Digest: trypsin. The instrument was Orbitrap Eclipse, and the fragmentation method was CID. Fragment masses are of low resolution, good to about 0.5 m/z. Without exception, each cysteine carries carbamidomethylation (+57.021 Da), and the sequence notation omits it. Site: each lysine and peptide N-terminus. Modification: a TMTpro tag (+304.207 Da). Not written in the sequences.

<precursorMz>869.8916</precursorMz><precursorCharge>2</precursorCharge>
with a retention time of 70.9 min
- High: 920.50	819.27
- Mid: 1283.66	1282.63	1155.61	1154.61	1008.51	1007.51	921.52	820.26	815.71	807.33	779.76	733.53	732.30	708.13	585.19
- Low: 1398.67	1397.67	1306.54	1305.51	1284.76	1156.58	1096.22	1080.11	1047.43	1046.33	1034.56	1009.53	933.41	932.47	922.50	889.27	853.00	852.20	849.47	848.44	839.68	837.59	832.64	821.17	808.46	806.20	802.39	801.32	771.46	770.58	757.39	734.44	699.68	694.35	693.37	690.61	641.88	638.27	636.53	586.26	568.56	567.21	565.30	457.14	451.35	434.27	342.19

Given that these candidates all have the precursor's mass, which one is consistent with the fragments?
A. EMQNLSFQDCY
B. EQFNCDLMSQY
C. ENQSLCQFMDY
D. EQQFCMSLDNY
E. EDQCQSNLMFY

Pick A, EMQNLSFQDCY. The number of matched b and y ions is 17 for A, 2 for B, 2 for C, 4 for D and 3 for E.

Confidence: confident, 99%
Labelled peaks: y(2) at 342.19; y(3) at 457.14; y(4) at 585.19; y(5) at 732.30; y(6) at 819.27; y(7) at 932.47; y(8) at 1046.33; y(10) at 1305.51; b(1) at 434.27; b(2) at 565.30; b(3) at 693.37; b(4) at 807.33; b(5) at 920.50; b(6) at 1007.51; b(7) at 1154.61; b(8) at 1282.63; b(9) at 1397.67; y(4)-H2O at 567.21; y(6)-H2O at 801.32; y(4) isotope at 586.26; b(3) isotope at 694.35; b(4) isotope at 808.46; y(6) isotope at 820.26; b(5) isotope at 921.52; y(7) isotope at 933.41; b(6) isotope at 1008.51; b(7) isotope at 1155.61; b(8) isotope at 1283.66; b(9) isotope at 1398.67